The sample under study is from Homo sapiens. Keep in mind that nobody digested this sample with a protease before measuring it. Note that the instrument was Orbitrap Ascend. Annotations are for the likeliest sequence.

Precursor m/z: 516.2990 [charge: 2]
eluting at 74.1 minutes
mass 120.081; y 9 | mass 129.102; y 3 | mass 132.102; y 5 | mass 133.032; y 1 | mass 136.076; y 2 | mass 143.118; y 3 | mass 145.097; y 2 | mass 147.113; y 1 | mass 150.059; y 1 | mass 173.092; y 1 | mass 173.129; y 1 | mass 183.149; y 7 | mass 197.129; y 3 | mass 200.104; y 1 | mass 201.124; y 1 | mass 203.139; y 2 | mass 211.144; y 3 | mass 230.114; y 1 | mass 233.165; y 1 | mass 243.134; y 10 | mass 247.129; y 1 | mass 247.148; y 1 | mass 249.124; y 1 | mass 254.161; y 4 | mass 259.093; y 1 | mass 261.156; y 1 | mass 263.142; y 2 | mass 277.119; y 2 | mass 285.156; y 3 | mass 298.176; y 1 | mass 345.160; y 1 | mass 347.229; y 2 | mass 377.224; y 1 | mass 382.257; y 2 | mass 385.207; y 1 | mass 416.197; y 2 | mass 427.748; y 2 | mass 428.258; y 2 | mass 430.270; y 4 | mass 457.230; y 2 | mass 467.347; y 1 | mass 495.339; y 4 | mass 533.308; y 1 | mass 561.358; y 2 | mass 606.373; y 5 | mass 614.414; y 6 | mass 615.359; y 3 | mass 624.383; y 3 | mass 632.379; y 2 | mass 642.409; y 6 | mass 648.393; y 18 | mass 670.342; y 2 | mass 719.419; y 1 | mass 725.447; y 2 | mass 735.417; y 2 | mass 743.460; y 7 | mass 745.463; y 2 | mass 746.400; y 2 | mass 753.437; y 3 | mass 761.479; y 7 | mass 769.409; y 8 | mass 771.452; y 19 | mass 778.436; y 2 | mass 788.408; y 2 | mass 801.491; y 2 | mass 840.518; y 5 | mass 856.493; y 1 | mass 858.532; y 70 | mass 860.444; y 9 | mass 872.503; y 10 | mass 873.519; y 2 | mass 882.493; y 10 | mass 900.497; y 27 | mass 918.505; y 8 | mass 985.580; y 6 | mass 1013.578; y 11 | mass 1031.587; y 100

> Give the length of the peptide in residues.
Its length is 8 residues.

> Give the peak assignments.
y1 at 132.102, y6 at 778.436, b2 at 254.161, b3 at 382.257, b4 at 495.339, b5 at 642.409, b6 at 771.452, b7 at 900.497, y2-H2O at 243.134, b6-H2O at 753.437, b6-H2O 2+ at 377.224, a4 at 467.347, a5 at 614.414, a6 at 743.460, a7 at 872.503, prec at 1031.587, imm F at 120.081

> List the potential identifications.
RPKLFEEL, firm, 99%